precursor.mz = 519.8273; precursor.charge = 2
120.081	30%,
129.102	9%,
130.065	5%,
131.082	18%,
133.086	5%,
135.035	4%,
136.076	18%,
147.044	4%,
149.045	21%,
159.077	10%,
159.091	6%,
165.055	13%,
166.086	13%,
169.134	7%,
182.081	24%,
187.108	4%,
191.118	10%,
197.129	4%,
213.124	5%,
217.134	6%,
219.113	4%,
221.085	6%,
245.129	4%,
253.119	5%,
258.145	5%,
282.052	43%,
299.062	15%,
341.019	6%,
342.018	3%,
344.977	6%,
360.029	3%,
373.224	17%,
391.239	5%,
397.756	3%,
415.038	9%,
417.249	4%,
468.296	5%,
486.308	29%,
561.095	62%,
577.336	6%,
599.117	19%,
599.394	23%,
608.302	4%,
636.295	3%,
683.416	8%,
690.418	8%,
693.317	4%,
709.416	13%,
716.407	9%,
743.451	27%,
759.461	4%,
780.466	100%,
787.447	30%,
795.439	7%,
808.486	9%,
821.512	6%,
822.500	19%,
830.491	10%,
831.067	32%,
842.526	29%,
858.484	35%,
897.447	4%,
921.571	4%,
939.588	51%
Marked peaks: [(159.091, "W immonium"), (169.134, "a2"), (197.129, "b2"), (417.249, "y3"), (743.451, "y6"), (808.486, "b7"), (842.526, "y7"), (921.571, "b8"), (939.588, "y8")]
Sequence: VPVARVWLV
Probability: 0.99
Formula: C51H83N13O10 | Theoretical neutral mass: 1037.6386 Da | Error: +1.4 ppm | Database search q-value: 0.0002 | Source protein: Insulin-like growth factor-binding protein 1 (IGFBP1, P08833) | Residues: 4-12 | Species: Homo sapiens | Observed mass: 1037.640 Da | Order not shown by the fragments: A4-V6

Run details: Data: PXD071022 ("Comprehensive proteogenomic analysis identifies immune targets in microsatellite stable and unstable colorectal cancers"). In terms of species, the sample is from Homo sapiens. Conditions of this sample: material: primary tumor tissue (colon); clinical group: colorectal adenocarcinoma; extract: HLA class I peptides (W6/32 immunoprecipitation). No protease step here; the peptides were measured undigested. What were the spectra measured on? Orbitrap Ascend.